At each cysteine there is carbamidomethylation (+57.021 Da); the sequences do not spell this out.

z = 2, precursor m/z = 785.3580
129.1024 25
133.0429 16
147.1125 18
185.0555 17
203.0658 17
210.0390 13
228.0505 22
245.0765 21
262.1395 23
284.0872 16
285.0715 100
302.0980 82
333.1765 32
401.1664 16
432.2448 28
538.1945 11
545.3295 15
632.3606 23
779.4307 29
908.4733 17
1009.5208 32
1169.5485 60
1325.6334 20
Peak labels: 147.1125 -> y(1) | 262.1395 -> y(2) | 333.1765 -> y(3) | 432.2448 -> y(4) | 545.3295 -> y(5) | 632.3606 -> y(6) | 779.4307 -> y(7) | 908.4733 -> y(8) | 1009.5208 -> y(9) | 1169.5485 -> y(10) | 1325.6334 -> y(12) | 245.0765 -> b(2) | 302.0980 -> b(3) | 401.1664 -> b(4) | 129.1024 -> y(1)-H2O | 228.0505 -> b(2)-NH3 | 284.0872 -> b(3)-H2O | 285.0715 -> b(3)-NH3 | 538.1945 -> int CTEF | 133.0429 -> Imm-C(cam)
Suggested sequence: EN[Deamidated]GVCTEFSLVADK (0.80)
Observed mass: 1568.701 Da

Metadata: Sample from Rattus norvegicus. The sample: method: nanoLC-MS/MS, data-dependent acquisition, label-free. Proteins were proteolysed with trypsin.